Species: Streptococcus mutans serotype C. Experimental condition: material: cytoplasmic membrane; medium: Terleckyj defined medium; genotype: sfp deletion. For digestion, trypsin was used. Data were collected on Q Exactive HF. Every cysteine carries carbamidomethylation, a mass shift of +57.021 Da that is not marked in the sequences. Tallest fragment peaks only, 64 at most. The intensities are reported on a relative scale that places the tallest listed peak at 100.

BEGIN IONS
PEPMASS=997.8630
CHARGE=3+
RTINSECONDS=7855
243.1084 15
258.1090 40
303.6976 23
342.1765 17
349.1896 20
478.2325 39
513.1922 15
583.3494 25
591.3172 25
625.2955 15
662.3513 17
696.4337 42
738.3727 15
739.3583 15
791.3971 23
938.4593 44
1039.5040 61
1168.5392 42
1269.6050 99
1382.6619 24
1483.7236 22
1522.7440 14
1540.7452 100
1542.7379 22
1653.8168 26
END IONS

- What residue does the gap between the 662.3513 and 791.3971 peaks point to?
  The gap amounts to 129.0458; the matching residue is glutamate (E) at residue mass 129.0426.

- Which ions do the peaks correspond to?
  349.1896 = y3 +MAK, 478.2325 = y4 +E, 591.3172 = y5 +I, 662.3513 = y6 +A, 791.3971 = y7 +E, 938.4593 = y8 +F, 1039.5040 = y9 +T, 1168.5392 = y10 +E, 1269.6050 = y11 +T, 1382.6619 = y12 +L, 1483.7236 = y13 +T, 1540.7452 = y14 +G, 1653.8168 = y15 +I, 258.1090 = b3 +EGA, 1522.7440 = y14-H2O, 513.1922 = b6-NH3, 625.2955 = b7-H2O, 738.3727 = b8-H2O, 739.3583 = b8-NH3, 243.1084 = internal NQ, 342.1765 = internal VNQ

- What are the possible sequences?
  EGAANSILIKVNQIGTLTETFEAIEMAK (firm)

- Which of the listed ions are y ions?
  y3, y4, y5, y6, y7, y8, y9, y10, y11, y12, y13, y14 and y15.

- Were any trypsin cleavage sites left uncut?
  1 found, after K10.

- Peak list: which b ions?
  b3.